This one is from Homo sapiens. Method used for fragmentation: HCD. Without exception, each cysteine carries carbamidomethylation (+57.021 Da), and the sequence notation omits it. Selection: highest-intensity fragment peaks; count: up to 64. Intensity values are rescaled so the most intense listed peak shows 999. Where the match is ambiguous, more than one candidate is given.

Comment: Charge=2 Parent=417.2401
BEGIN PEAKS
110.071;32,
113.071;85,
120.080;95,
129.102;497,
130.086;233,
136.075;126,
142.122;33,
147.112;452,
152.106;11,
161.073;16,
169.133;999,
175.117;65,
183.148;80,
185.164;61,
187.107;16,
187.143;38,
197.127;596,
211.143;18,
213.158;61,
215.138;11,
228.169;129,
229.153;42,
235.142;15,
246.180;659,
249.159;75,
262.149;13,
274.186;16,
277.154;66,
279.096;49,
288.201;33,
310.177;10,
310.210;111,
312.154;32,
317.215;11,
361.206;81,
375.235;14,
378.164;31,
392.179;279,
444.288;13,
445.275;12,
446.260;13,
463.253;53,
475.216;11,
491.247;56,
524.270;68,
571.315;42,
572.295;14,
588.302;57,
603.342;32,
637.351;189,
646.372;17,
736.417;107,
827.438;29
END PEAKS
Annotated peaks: y1 = 147.112, y2 = 246.180, y3 = 361.206, y4 = 524.270, y5 = 637.351, y6 = 736.417, b2 = 197.127, b3 = 310.210, b5 = 588.302, y1-H2O = 129.102, y1-NH3 = 130.086, y2-H2O = 228.169, y2-NH3 = 229.153, y5-H2O^2+ = 310.177, a2 = 169.133, int VI-CO = 185.164, int VI = 213.158, int IY-CO = 249.159, int IY = 277.154, int YD = 279.096, int YDV = 378.164, int IYD = 392.179, int VIYD = 491.247, immonium Y = 136.075
Peptide matches:
1. PVIYDVK | 99%
Share of listed intensity explained: 85%
Bonds covered: 6 of 6
Neutral mass: 832.466 Da